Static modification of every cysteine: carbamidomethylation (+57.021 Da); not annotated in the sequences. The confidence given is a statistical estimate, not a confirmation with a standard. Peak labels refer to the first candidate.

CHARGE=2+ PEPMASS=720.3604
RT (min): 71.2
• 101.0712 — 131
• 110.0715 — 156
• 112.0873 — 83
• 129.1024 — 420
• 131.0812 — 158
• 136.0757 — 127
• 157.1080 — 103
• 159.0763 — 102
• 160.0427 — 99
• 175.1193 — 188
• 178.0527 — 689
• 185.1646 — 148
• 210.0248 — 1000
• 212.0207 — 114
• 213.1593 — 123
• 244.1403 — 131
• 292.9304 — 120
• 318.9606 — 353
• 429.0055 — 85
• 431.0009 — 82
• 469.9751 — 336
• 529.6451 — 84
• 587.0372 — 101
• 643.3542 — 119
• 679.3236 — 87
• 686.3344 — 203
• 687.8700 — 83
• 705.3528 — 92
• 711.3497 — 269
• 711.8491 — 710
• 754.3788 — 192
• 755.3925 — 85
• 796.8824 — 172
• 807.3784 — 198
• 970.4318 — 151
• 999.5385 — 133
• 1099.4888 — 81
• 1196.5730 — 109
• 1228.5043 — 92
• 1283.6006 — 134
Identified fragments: 175.1193 y1, 686.3344 y7, 1196.5730 y12, 1283.6006 y13, 244.1403 b2, 754.3788 b7, 157.1080 y1-18, 711.3497 prec-18(2+), 711.8491 prec-17(2+), 112.0873 R-17 immonium
Best candidate: RSPGNLEGPWGGGR - 90%
Calculated monoisotopic mass: 1438.7066 Da; Precursor error: -0.2 ppm; Explained intensity: 27%; Taxon: Homo sapiens; Precursor neutral mass: 1438.706 Da

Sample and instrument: The study's record names Homo sapiens and Mus musculus. Digested with trypsin. Acquired on Q Exactive.